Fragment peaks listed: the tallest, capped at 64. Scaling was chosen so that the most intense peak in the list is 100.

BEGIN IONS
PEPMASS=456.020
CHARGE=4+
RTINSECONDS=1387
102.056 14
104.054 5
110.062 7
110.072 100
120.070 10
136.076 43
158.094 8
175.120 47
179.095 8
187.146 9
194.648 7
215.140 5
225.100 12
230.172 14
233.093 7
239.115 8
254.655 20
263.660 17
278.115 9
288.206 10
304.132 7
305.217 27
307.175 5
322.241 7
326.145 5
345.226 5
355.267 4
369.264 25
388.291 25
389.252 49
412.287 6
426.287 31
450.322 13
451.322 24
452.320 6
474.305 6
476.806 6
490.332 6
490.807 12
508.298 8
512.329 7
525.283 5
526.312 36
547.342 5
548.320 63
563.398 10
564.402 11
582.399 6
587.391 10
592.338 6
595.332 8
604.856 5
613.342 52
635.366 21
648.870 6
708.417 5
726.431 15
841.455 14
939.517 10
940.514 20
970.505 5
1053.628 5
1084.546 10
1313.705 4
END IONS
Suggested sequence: (+304.21)-K(+304.21)NEDLSHTLR
ID confidence: 99%
PTMs: a TMTpro tag on the N-terminus and a TMTpro tag on K1
Monoisotopic mass: 1820.0401 Da
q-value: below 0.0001
Protein match: Janus kinase and microtubule-interacting protein 3 (Jakmip3, Q5DTN8)
Position in protein: 347-356
Species: Mus musculus
Neutral mass: 1820.051 Da
Peak assignments: imm H (110.072), b(4) 2+ (548.320), y(5) (613.342), y(3) (389.252), y(1) (175.120), y(4) (526.312), b(2) 2+ (426.287), tag ion (305.217), b(1) 2+ (369.264), y(4)-H2O 2+ (254.655), y(4) 2+ (263.660), y(6) (726.431), y(7) (841.455), imm E (102.056), internal-SH (225.100), b(3) 2+ (490.807), y(9) (1084.546), y(2) (288.206), internal-TL-CO (187.146), y(5)-H2O (595.332), y(1)-NH3 (158.094), internal-HT (239.115), y(4)-H2O (508.298), internal-SHT (326.145), y(5) 2+ (307.175), y(6)-H2O (708.417), b(5) 2+ (604.856), y(8) (970.505), internal-TL (215.140)

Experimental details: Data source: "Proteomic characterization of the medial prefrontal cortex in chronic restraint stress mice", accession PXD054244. Organism: Mus musculus. Sample conditions: material: medial prefrontal cortex. The enzyme used for digestion was trypsin. Run on Orbitrap Fusion Lumos.